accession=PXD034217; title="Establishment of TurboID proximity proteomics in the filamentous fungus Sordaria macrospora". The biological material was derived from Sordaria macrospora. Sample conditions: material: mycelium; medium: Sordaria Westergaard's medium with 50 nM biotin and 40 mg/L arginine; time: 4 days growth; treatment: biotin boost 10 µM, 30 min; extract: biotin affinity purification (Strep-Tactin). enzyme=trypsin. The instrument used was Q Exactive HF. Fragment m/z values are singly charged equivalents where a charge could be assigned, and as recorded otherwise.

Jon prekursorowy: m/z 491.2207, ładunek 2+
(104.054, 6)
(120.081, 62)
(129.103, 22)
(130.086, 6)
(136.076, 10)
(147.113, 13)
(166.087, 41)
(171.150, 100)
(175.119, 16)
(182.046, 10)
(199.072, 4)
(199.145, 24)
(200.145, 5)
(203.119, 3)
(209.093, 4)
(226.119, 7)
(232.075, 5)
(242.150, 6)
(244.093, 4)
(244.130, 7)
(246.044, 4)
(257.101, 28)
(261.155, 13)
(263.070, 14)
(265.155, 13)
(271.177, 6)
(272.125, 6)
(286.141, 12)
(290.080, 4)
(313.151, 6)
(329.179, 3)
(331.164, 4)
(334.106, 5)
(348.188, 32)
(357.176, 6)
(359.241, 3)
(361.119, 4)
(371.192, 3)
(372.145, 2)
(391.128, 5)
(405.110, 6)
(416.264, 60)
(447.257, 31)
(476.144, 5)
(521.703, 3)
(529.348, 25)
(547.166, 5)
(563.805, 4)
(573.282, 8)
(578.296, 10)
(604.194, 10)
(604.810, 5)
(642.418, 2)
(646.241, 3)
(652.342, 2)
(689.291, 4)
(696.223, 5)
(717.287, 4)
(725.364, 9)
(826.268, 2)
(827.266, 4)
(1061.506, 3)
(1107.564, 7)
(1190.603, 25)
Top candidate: AC[Carbamidomethyl]EDAGIVF
Est. probability: 0.85
Modifications: carbamidomethylation on C2
Formula: C42H64N10O15S
Mass error: -0.5 ppm
Bonds covered: 5 of 8
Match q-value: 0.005
Protein: Uncharacterized protein (SMACR_01282, A0A8S8ZXI4)
Protein's organism: Sordaria macrospora
Cleavage: one end was not made by the enzyme
Fragment matches:
| m/z | ion |
|---|---|
| 166.087 | y(1) |
| 265.155 | y(2) |
| 232.075 | b(2) |
| 361.119 | b(3) |
| 476.144 | b(4) |
| 717.287 | b(7) |
| 689.291 | a(7) |
| 120.081 | imm F |